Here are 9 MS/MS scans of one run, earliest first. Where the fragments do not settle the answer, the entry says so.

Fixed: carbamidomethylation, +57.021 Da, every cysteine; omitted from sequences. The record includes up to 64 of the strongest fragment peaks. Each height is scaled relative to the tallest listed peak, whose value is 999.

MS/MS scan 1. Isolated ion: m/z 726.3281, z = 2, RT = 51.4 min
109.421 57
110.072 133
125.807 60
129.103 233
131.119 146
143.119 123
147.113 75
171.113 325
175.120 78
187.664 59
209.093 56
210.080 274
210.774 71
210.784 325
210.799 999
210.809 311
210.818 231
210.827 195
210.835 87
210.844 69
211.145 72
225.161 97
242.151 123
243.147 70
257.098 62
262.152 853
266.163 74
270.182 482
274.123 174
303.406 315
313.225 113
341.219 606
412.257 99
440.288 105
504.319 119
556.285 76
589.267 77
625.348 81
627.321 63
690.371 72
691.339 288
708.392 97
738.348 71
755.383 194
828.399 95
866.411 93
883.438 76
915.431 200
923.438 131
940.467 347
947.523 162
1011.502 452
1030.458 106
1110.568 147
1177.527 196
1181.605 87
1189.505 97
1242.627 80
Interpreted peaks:
175.120 → y1 +R
262.152 → y2 +S
691.339 → y6
828.399 → y7 +H
915.431 → y8 +S
1030.458 → y9 +D
1177.527 → y10 +F
589.267 → y10++
274.123 → b2 +IC
1189.505 → b10
110.072 → H immonium
Candidates, best first:
#1 ICFDSHGEKDSR with an M+1 precursor (high)
Molecular formula: C59H91N19O22S; Calculated mass: 1449.6307 Da; Residues the ladder does not order: I1-C2, G7-D10

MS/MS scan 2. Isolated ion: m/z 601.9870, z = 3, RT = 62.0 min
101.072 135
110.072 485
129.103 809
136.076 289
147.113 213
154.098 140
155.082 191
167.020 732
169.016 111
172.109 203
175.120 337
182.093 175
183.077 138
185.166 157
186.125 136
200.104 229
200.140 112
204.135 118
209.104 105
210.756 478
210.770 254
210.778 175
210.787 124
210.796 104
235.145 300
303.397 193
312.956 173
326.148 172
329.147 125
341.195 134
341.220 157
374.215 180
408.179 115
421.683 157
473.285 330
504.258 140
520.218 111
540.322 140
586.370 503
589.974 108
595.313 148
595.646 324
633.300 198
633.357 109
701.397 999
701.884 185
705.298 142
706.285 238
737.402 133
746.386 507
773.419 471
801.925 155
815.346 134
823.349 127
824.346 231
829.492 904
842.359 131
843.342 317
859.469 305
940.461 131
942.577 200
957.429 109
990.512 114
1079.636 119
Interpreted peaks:
175.120 → y1 +R
374.215 → y3 +AQ
473.285 → y4 +V
586.370 → y5 +I
701.397 → y6 +D
829.492 → y7 +K
942.577 → y8 +I
1079.636 → y9 +H
540.322 → y9++
633.357 → y11++ +AD
701.884 → y12++ +H
737.402 → y13++ +A
801.925 → y14++ +E
200.104 → b2 +QA
329.147 → b3 +E
182.093 → b2-H2O
183.077 → b2-NH3
520.218 → b5-NH3
705.298 → b7-H2O
706.285 → b7-NH3
842.359 → b8-H2O
843.342 → b8-NH3
421.683 → b8-H2O++
101.072 → a1
172.109 → a2
595.313 → parent-H2O+++
595.646 → parent-NH3+++
209.104 → int. AH
110.072 → H immonium
Candidates, best first:
#1 QAEAHADHIKDIVAQR with an M+2 precursor (high)
Molecular formula: C76H124N26O25; Calculated mass: 1800.9231 Da; Residues the ladder does not order: Q1-A2, A6-D7, A14-Q15

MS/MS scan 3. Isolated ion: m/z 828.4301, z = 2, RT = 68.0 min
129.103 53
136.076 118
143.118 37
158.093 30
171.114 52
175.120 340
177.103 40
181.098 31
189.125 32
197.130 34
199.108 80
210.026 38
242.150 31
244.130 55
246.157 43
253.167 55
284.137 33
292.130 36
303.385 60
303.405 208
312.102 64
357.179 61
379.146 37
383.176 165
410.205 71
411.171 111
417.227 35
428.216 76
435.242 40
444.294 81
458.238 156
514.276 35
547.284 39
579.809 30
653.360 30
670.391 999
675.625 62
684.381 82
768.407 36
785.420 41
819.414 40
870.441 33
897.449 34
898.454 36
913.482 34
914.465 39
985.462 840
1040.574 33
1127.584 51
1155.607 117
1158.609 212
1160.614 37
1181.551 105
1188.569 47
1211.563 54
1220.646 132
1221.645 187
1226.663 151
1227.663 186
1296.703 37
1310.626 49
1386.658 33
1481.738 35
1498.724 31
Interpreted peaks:
175.120 → y1 +R
246.157 → y2 +A
444.294 → y4 +VV
670.391 → y6 +PE
785.420 → y7 +D
914.465 → y8 +E
1127.584 → y10 +NV
870.441 → b7
985.462 → b8 +D
1211.563 → b10 +PE
1310.626 → b11 +V
158.093 → y1-NH3
653.360 → y6-NH3
253.167 → b2-NH3
819.414 → parent-NH3++
143.118 → int. VA-CO
171.114 → int. VA
Candidates, best first:
#1 IREENVEDPEVVAR with an M+1 precursor (high)
Molecular formula: C69H115N21O26; Calculated mass: 1653.8322 Da; Residues the ladder does not order: I1-E4, N5-V6, P9-E10

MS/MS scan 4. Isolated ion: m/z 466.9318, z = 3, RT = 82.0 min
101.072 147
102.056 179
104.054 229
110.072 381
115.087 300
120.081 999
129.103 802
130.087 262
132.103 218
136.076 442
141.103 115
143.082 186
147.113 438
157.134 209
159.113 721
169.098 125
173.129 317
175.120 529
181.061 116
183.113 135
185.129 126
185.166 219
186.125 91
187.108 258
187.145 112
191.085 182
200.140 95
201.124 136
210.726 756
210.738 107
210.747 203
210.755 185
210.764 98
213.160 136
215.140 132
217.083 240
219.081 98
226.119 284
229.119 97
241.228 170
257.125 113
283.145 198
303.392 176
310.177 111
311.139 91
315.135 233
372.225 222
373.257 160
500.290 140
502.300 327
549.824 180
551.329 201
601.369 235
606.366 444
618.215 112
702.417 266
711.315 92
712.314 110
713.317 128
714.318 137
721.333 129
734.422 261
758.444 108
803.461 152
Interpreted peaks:
175.120 → y1 +R
373.257 → y3 +VV
502.300 → y4 +E
601.369 → y5 +V
702.417 → y6 +T
803.461 → y7 +T
143.082 → b2 +AA
257.125 → b3 +N
115.087 → a2
101.072 → Q immonium
102.056 → E immonium
Candidates, best first:
#1 AANPQITTVEVVR with an M+1 precursor (high)
Molecular formula: C60H104N18O20; Calculated mass: 1396.7674 Da; Residues the ladder does not order: P4-I6

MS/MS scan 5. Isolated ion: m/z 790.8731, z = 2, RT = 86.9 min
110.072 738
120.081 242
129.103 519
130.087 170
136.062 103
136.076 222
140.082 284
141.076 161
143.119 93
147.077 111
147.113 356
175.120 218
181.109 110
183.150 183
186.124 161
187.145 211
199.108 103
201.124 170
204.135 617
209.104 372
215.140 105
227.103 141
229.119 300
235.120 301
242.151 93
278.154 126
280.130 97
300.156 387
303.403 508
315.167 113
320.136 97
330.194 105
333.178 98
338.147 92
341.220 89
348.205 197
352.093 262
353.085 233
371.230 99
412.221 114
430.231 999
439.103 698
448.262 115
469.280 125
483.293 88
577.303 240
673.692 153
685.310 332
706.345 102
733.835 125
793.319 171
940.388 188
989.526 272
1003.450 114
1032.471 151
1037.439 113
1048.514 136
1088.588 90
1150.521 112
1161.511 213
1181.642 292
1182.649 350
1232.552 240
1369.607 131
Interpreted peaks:
147.113 → y1 +K
204.135 → y2 +G
333.178 → y3 +E
430.231 → y4 +P
577.303 → y5 +F
706.345 → y6 +E
1032.471 → y8 +YY
1161.511 → y9 +E
1232.552 → y10 +A
1369.607 → y11 +H
685.310 → y11++
733.835 → y12++ +P
348.205 → b3 +LPH
1003.450 → b8
1150.521 → b9 +F
129.103 → y1-H2O
130.087 → y1-NH3
186.124 → y2-H2O
315.167 → y3-H2O
412.221 → y4-H2O
330.194 → b3-H2O
183.150 → a2
181.109 → int. HA-CO
199.108 → int. PE-CO
209.104 → int. HA
227.103 → int. PE
235.120 → int. PH
320.136 → int. HAE-H2O
338.147 → int. HAE
110.072 → H immonium
120.081 → F immonium
136.076 → Y immonium
Candidates, best first:
#1 LPHAEYYEFPEGK with an M+1 precursor (fairly high)
Molecular formula: C75H102N16O22; Calculated mass: 1578.7355 Da; Residues the ladder does not order: none

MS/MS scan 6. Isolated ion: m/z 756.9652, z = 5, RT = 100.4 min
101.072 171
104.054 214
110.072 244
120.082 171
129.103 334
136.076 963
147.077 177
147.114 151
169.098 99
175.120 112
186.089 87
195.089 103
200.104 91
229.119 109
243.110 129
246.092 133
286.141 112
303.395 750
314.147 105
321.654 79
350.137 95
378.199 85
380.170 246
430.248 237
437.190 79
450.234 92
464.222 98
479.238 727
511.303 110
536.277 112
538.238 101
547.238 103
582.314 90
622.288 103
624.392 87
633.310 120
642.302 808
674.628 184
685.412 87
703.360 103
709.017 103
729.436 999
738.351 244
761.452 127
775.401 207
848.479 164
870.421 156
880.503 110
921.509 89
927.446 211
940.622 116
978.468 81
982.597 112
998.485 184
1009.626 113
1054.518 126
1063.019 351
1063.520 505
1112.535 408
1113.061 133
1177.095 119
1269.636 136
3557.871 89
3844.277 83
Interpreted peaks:
147.114 → y1 +K
511.303 → y4 +NLH
624.392 → y5 +L
761.452 → y6 +H
848.479 → y7 +S
1063.019 → y19++
709.017 → y19+++
195.089 → b2 +HG
380.170 → b4 +GQ
479.238 → b5 +V
642.302 → b6 +Y
321.654 → b6++
378.199 → b7++ +L
870.421 → b8 +D
927.446 → b9 +G
464.222 → b9++
998.485 → b10 +A
1112.535 → b11 +N
622.288 → b12++ +M
129.103 → y1-H2O
1054.518 → y19-NH3++
738.351 → b7-NH3
186.089 → int. GQ
200.104 → int. AQ
229.119 → int. LD
243.110 → int. GGQ
246.092 → int. NM
286.141 → int. LDG
314.147 → int. NAQ
101.072 → Q immonium
104.054 → M immonium
110.072 → H immonium
136.076 → Y immonium
1063.520 → y19++ iso1
Candidates, best first:
#1 HGGQVYLDGANMNAQVGLCRPGDYGSDVSHLNLHK with an M+1 precursor (medium)
#2 HGGQVYLDGANMN[Deamidated]AQVGLCRPGDYGSDVSHLNLHK (very low)
#3 HGGQVYLDGANMNAQ[Deamidated]VGLCRPGDYGSDVSHLNLHK (very low)

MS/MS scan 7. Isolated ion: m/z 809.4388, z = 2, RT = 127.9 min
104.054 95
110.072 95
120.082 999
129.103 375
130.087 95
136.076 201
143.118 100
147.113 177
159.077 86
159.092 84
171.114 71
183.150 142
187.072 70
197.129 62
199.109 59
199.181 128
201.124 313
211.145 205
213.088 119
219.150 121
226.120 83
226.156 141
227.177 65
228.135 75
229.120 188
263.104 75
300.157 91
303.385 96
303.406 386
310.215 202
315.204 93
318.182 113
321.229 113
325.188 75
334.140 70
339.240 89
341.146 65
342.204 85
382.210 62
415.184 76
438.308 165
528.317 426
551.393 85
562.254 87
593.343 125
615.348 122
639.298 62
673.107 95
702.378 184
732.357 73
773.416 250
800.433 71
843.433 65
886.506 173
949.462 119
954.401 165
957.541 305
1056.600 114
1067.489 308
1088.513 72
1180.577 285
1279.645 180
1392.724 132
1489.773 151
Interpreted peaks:
147.113 → y1 +K
528.317 → y5
615.348 → y6 +S
702.378 → y7 +S
773.416 → y8 +A
886.506 → y9 +L
957.541 → y10 +A
1056.600 → y11 +V
229.120 → b2 +DI
300.157 → b3 +A
415.184 → b4 +D
562.254 → b5 +F
732.357 → b7 +VA
129.103 → y1-H2O
130.087 → y1-NH3
593.343 → y12-H2O++
201.124 → a2
800.433 → parent-H2O++
143.118 → int. VA-CO
159.077 → int. AS
171.114 → int. VA
187.072 → int. AD
228.135 → int. VQ
263.104 → int. DF
318.182 → int. FVA
334.140 → int. ADF
382.210 → int. PGVQ
120.082 → F immonium
Candidates, best first:
#1 DIADFVALASSPGVQK (fairly high)
Molecular formula: C72H116N18O24; Calculated mass: 1616.8410 Da; Residues the ladder does not order: D1-I2, P12-Q15

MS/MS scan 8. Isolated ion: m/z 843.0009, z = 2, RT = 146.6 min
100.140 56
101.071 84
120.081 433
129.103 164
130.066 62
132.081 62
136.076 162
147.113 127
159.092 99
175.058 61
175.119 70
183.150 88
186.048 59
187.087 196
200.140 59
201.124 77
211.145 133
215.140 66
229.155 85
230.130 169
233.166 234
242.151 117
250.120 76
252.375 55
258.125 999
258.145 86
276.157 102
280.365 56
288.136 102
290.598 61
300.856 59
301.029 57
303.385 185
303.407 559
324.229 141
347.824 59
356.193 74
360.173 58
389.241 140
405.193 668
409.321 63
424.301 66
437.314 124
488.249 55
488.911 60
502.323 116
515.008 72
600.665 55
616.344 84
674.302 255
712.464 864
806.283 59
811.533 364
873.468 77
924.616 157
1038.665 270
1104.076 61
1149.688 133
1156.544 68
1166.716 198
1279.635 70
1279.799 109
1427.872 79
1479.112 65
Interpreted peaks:
147.113 → y1 +K
276.157 → y2 +E
389.241 → y3 +L
502.323 → y4 +L
712.464 → y6 +PL
811.533 → y7 +V
924.616 → y8 +I
1038.665 → y9 +N
1166.716 → y10 +Q
1279.799 → y11 +I
258.125 → b2 +AW
405.193 → b3 +F
873.468 → b7
129.103 → y1-H2O
258.145 → y2-H2O
1149.688 → y10-NH3
230.130 → a2
183.150 → int. PL-CO
211.145 → int. PL
242.151 → int. IQ
324.229 → int. PLL
356.193 → int. IQN
437.314 → int. PLLL
101.071 → Q immonium
120.081 → F immonium
159.092 → W immonium
Candidates, best first:
#1 AWFIQNIVPLLLEK with an M+1 precursor (high)
Molecular formula: C83H130N18O19; Calculated mass: 1682.9760 Da; Residues the ladder does not order: A1-W2, P9-L10

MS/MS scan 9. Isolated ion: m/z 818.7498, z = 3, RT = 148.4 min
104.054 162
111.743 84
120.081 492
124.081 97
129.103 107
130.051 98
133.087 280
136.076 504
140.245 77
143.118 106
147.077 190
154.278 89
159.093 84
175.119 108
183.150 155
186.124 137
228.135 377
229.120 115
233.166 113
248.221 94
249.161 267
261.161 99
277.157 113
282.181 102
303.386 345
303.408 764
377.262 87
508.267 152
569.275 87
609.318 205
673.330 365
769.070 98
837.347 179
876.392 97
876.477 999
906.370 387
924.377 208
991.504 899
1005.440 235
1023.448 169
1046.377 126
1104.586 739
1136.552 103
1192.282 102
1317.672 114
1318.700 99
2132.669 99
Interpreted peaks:
175.119 → y1 +R
508.267 → y3 +WF
609.318 → y4 +T
876.477 → y7 +GPI
991.504 → y8 +D
1104.586 → y9 +I
837.347 → b8
924.377 → b9 +S
1023.448 → b10 +V
906.370 → b9-H2O
1005.440 → b10-H2O
228.135 → int. LN
229.120 → int. ID
104.054 → M immonium
120.081 → F immonium
159.093 → W immonium
Candidates, best first:
#1 SPM[Oxidation]ASFAESVLNVIDGPITWFR with an M+1 precursor (fairly high)
Molecular formula: C112H169N27O33S; Calculated mass: 2452.2097 Da; Residues the ladder does not order: S1-E8, L11-V13, G16-I18, W20-F21

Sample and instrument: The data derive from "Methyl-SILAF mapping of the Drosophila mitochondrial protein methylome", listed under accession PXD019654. Sample source (organism): Drosophila melanogaster. Digestion enzyme: trypsin. The fragments were produced by HCD.